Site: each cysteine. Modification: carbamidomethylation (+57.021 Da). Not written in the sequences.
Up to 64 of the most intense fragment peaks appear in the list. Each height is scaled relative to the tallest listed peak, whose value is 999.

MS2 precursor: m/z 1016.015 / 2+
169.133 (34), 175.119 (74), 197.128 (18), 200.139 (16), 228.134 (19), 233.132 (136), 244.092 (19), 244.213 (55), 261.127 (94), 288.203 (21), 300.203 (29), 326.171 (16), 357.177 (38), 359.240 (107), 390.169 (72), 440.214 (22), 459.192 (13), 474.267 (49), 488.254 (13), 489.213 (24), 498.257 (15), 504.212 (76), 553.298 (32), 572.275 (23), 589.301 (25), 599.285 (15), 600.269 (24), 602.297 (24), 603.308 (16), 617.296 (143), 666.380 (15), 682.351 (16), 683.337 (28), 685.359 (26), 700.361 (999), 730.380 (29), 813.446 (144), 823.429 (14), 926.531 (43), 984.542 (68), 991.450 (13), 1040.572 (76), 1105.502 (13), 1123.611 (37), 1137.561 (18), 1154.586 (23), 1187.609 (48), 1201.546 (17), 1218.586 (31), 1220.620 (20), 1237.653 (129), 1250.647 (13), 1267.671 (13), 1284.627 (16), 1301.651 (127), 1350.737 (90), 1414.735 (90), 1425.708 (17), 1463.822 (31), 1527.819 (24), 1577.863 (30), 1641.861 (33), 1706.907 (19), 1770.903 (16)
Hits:
1) M[+15.9949]IENLLNM[+15.9949]NLIPEDALR: 99%
Modified residues: oxidation on M1 and oxidation on M8
Formula: C86H147N23O29S2
Monoisotopic mass: 2030.0176 Da
Matched intensity: 89%
Cleavages seen: 15 of 16
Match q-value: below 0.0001
Protein's organism: Entamoeba histolytica
Measured neutral mass: 2030.015 Da
Order not fixed by the main ion series: M1-I2
Fragment ions:
- y(1), 175.12
- b(2)-CH4SO, 197.13
- internal-NL-CO, 200.14
- internal-NL, 228.13
- a(2), 233.13
- internal-EN, 244.09
- b(2), 261.13
- y(2), 288.20
- b(3)-CH4SO, 326.17
- internal-IEN, 357.18
- y(3), 359.24
- b(3), 390.17
- b(4)-CH4SO, 440.21
- y(4), 474.27
- internal-LLNM[+15.9949], 488.25
- internal-LNM[+15.9949]N, 489.21
- b(4), 504.21
- b(5)-CH4SO, 553.30
- a(5), 589.30
- b(5)-H2O, 599.29
- b(5)-NH3, 600.27
- y(5), 603.31
- b(5), 617.30
- b(6)-CH4SO, 666.38
- y(6)-H2O, 682.35
- y(6)-NH3, 683.34
- y(6), 700.36
- b(6), 730.38
- y(7), 813.45
- y(8), 926.53
- b(8), 991.45
- y(9), 1040.57
- b(9), 1105.50
- y(10)-CH4SO, 1123.61
- b(10)-CH4SO, 1154.59
- y(10), 1187.61
- b(10), 1218.59
- y(11)-CH4SO, 1237.65
- b(11)-CH4SO, 1267.67
- y(11)-NH3, 1284.63
- y(11), 1301.65
- y(12)-CH4SO, 1350.74
- y(12), 1414.74
- y(13)-CH4SO, 1463.82
- y(13), 1527.82
- y(14)-CH4SO, 1577.86
- y(14), 1641.86
- y(15)-CH4SO, 1706.91
- y(15), 1770.90

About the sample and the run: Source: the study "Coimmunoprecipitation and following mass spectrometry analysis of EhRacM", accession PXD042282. Derived from Entamoeba histolytica HM-1:IMSS. The sample: strain: HM-1:IMSS; material: trophozoites; genotype: empty vector (pEhEx-HA mock); treatment: DSP crosslinking; medium: BIS medium; extract: anti-HA co-immunoprecipitation eluate. For digestion, trypsin was used. MS instrument: Orbitrap Fusion Lumos.